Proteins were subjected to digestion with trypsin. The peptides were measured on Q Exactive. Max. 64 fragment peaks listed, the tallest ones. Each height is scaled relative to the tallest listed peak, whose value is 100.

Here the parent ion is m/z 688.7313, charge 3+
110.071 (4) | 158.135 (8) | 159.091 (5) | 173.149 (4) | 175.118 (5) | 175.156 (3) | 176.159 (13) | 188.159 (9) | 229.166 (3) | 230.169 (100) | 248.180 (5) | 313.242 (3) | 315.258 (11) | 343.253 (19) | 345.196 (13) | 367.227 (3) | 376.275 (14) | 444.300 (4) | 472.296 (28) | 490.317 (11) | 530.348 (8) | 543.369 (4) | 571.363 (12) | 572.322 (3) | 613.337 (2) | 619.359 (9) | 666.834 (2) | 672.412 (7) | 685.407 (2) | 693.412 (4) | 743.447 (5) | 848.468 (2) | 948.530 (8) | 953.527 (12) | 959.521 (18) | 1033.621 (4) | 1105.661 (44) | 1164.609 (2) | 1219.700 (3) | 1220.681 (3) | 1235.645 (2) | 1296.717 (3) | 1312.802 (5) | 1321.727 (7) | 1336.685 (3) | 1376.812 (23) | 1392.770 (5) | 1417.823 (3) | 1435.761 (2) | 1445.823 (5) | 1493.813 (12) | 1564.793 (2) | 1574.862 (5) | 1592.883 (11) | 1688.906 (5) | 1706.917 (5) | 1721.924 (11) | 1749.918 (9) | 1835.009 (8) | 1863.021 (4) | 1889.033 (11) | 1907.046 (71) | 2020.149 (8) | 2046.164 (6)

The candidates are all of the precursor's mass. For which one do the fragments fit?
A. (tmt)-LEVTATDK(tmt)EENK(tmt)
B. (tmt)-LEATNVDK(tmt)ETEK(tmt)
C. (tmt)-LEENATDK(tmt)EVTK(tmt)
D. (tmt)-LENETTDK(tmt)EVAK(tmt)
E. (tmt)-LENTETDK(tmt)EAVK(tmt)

It's A: (tmt)-LEVTATDK(tmt)EENK(tmt).

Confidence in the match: 99%
What each peak is: 230.17: tag ion, 315.26: a1+, 343.25: b1+, 376.28: y1+, 444.30: a2+, 472.30: b2+, 490.32: y2+, 543.37: a3+, 571.36: b3+, 619.36: y3+, 672.41: b4+, 743.45: b5+, 959.52: b7+, 1105.66: y5+, 1220.68: y6+, 1321.73: y7+, 1392.77: y8+, 1417.82: a9+, 1445.82: b9+, 1493.81: y9+, 1574.86: b10+, 1592.88: y10+, 1688.91: b11+, 1721.92: y11+